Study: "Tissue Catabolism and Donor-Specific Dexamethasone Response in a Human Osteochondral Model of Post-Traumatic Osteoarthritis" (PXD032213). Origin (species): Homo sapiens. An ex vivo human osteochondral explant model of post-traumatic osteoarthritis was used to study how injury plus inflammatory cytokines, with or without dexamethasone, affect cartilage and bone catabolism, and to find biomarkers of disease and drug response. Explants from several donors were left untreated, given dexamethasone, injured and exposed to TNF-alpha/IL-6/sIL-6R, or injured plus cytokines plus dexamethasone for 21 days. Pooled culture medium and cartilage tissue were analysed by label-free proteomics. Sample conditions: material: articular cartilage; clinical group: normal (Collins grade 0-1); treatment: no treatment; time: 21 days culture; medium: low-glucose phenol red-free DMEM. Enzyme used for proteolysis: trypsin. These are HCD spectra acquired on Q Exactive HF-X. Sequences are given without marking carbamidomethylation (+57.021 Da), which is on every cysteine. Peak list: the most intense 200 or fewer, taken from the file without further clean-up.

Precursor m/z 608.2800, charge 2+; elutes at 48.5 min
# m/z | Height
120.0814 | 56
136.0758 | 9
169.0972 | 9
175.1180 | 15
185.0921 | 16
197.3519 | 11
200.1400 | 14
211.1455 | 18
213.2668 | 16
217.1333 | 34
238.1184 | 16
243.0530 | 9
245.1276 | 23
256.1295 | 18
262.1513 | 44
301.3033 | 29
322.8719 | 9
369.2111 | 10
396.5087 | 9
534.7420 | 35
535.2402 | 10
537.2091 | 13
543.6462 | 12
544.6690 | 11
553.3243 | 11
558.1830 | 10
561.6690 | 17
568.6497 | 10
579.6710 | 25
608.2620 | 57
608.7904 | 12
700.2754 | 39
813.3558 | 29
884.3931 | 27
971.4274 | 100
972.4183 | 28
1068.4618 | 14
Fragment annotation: 175.1180 y1 +R; 262.1513 y2 +S; 537.2091 y4 +CD; 700.2754 y5 +Y; 813.3558 y6 +L; 884.3931 y7 +A; 971.4274 y8 +S; 534.7420 y9 2+ +P; 245.1276 b2 +FP; 217.1333 a2; 185.0921 internal PS; 238.1184 internal PSA-H2O; 256.1295 internal PSA; 369.2111 internal PSAL; 120.0814 imm F; 136.0758 imm Y; 535.2402 y9 2+ isotope
First choice: FPSALYCDSR (confidence 0.99)
Modifications: only the fixed ones | Chemical formula: C53H78N14O17S | Calculated monoisotopic mass: 1214.5390 Da | Precursor error: +5.3 ppm | Intensity explained: 60% | Cleavages seen: 8 of 9 | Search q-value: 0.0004 | From protein: Prolargin (PRELP, P51888) | Residues: 83-92 | Taxon: Homo sapiens | Neutral mass: 1214.545 Da | Peptide ends: one end was not made by the enzyme | Residues the ladder does not order: C7-D8